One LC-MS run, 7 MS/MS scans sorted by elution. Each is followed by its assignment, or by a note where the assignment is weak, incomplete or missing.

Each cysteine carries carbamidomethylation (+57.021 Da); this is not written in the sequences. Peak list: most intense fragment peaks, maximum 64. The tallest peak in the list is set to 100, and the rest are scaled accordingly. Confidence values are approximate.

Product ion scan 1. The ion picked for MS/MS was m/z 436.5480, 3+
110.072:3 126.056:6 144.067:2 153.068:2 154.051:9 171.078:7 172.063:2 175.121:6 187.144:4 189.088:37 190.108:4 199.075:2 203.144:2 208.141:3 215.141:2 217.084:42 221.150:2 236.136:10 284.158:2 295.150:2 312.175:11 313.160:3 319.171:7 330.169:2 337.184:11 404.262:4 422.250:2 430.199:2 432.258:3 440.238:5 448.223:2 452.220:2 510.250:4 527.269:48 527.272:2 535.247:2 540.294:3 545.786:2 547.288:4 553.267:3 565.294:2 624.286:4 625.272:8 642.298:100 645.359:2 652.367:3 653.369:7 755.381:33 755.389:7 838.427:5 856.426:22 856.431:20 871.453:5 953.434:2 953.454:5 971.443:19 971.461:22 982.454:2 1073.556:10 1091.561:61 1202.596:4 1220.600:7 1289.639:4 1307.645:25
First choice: SEIVNM[+15.9949]LEGSGR (30%)
Fragment assignments: 1091.561 y10+, 217.084 b2+, 189.088 a2+, 1307.645 precursor+, 971.461 b9-H2O+, 1073.556 y10-H2O+, 319.171 y3+, 1220.600 y11+, 175.121 y1+, 1202.596 y11-H2O+, 199.075 b2-H2O+, 330.169 b3+

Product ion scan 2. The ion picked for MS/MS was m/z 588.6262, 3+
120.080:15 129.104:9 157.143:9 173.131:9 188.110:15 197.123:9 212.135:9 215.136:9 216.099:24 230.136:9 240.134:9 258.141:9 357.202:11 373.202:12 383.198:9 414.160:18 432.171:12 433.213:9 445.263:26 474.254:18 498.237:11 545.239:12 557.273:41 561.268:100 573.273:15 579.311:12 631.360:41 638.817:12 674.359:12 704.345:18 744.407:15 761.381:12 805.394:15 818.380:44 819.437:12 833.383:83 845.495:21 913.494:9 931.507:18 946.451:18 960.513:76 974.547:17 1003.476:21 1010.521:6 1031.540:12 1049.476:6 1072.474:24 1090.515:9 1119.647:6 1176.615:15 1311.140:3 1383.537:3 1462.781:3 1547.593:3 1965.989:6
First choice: RLDGDFELGSISNQGR (90%)
Fragment assignments: 561.268 y5+, 833.383 b7+, 557.273 b5+, 1003.476 b9+, 704.345 b6+, 931.507 y9+, 946.451 b8+, 120.080 Imm-F, 674.359 y6+, 761.381 y7+, 913.494 y9-H2O+, 1090.515 b10+

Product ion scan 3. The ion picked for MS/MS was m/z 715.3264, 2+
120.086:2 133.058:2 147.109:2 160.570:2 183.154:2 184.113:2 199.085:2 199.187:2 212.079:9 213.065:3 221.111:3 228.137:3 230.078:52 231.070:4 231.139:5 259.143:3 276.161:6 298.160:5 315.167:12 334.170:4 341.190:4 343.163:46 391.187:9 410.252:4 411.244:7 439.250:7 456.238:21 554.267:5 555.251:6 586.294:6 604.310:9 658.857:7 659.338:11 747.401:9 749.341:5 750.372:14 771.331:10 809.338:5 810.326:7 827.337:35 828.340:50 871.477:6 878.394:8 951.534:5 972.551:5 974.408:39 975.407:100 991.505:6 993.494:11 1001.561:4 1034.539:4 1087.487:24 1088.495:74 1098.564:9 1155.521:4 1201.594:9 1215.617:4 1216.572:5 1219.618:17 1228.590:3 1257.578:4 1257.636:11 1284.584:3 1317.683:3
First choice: DNILFGSEYDEK (90%)
Fragment assignments: 230.078 b2+, 343.163 b3+, 974.408 y8+, 827.337 y7+, 1087.487 y9+, 456.238 b4+, 315.167 a3+, 391.187 y3+, 810.326 y7-NH3+, 586.294 b5-NH3+, 809.338 y7-H2O+

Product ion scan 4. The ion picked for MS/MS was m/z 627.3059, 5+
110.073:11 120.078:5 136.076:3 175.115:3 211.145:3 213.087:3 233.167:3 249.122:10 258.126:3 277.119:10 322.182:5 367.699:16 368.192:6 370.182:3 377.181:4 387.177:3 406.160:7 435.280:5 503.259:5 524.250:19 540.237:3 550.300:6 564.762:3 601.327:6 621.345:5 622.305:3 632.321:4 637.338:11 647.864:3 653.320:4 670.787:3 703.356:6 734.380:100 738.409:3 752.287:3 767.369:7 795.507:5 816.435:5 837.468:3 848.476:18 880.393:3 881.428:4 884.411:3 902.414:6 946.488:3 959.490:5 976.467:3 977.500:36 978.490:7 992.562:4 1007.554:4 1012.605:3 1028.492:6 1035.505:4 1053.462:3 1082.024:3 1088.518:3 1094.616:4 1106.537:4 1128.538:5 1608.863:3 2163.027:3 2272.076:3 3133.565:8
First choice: HGSKPMYTPEPDICHELLGHVPLFSDR (90%)
Fragment assignments: 734.380 y6+, 524.250 y4+, 367.699 y6++, 110.073 Imm-H, 637.338 y5+, 767.369 b20+++, 902.414 b8+, 816.435 y7-NH3+, 1128.538 b10+, 120.078 Imm-F, 377.181 y3+, 884.411 b8-H2O+, 1082.024 b19++, 211.145 int. PL, 2163.027 b19+, 564.762 b10++, 136.076 Imm-Y

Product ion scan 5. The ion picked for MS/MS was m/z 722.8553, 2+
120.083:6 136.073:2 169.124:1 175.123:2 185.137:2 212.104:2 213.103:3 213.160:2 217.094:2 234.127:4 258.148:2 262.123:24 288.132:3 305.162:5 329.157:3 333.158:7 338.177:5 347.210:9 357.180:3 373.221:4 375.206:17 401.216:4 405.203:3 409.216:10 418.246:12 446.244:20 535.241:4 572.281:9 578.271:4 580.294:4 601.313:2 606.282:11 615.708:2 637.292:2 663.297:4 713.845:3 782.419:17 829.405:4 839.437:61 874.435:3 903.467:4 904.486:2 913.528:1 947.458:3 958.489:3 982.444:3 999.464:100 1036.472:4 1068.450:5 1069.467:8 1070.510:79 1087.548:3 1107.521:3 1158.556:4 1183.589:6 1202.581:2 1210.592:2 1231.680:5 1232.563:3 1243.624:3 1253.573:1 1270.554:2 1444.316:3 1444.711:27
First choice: GGFLACGPLYAYR (99%)
Fragment assignments: 999.464 y8+, 1070.510 y9+, 839.437 y7+, 262.123 b3+, 446.244 b5+, 375.206 b4+, 782.419 y6+, 418.246 a5+, 606.282 b6+, 409.216 y3+, 572.281 y4+, 1183.589 y10+, 120.083 Imm-F, 338.177 y2+, 578.271 a6+, 663.297 b7+, 1036.472 b10+, 234.127 a3+, 713.845 precursor-H2O++, 982.444 y8-NH3+, 1107.521 b11+

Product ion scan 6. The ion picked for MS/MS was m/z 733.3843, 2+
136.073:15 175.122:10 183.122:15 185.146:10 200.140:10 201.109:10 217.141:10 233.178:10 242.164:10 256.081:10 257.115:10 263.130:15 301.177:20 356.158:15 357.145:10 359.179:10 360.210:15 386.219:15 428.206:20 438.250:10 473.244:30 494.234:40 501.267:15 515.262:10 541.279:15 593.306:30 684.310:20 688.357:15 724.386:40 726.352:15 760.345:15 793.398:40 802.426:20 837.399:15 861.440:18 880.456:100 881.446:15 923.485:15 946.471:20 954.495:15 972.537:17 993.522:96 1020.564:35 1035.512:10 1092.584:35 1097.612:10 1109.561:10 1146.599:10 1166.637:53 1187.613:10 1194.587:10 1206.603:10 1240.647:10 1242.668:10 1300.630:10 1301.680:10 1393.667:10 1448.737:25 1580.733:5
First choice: TASNVISSIVFGDR (90%)
Fragment assignments: 880.456 y8+, 993.522 y9+, 494.234 y4+, 724.386 precursor-H2O++, 1092.584 y10+, 473.244 b5+, 593.306 y5+, 972.537 b10+, 356.158 b4-H2O+, 175.122 y1+, 357.145 b4-NH3+

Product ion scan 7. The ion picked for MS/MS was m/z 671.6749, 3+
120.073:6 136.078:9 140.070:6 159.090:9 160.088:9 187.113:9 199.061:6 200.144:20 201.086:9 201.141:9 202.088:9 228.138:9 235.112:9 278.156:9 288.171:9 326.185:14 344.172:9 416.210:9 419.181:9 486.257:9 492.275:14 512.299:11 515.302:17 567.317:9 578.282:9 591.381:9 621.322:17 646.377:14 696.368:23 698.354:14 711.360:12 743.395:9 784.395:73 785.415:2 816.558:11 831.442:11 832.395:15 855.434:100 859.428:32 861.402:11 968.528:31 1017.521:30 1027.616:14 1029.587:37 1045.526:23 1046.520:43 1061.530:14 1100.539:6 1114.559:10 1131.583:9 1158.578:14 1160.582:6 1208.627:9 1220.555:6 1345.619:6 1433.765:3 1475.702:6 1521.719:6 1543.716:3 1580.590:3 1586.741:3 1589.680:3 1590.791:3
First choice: DVPRLDYWLAYETIMK (99%)
Fragment assignments: 855.434 y7+, 784.395 y6+, 859.428 b7+, 968.528 y8+, 1017.521 a8+, 696.368 b6+, 1045.526 b8+, 621.322 y5+, 1158.578 b9+, 831.442 a7+, 136.078 Imm-Y, 159.090 Imm-W, 278.156 y2+, 1521.719 b12+

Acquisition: Digestion: trypsin.